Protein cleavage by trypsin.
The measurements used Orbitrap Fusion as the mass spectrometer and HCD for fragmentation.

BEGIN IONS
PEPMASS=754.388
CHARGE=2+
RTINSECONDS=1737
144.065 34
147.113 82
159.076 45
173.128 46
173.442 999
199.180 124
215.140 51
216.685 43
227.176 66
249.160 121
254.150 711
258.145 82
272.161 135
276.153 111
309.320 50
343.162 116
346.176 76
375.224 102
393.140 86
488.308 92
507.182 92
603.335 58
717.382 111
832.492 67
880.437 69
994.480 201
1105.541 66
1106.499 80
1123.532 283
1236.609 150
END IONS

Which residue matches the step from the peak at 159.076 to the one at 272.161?
Difference 113.085, in line with leucine or isoleucine (L/I) (residue mass 113.084).

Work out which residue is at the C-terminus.
K, that is, lysine.

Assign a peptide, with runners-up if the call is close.
GTLIENYNDIVEK, 0.99

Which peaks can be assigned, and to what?
147.113 y1, 159.076 b2, 199.180 int LI-CO, 215.140 int TL, 227.176 int LI, 254.150 b3-H2O, 258.145 y2-H2O, 272.161 b3, 276.153 y2, 343.162 int NDI, 375.224 y3, 393.140 int YND, 488.308 y4, 507.182 int NYND, 603.335 y5, 717.382 y6, 880.437 y7, 994.480 y8, 1106.499 y9-NH3, 1123.532 y9, 1236.609 y10

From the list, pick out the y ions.
y1, y2, y3, y4, y5, y6, y7, y8, y9 and y10.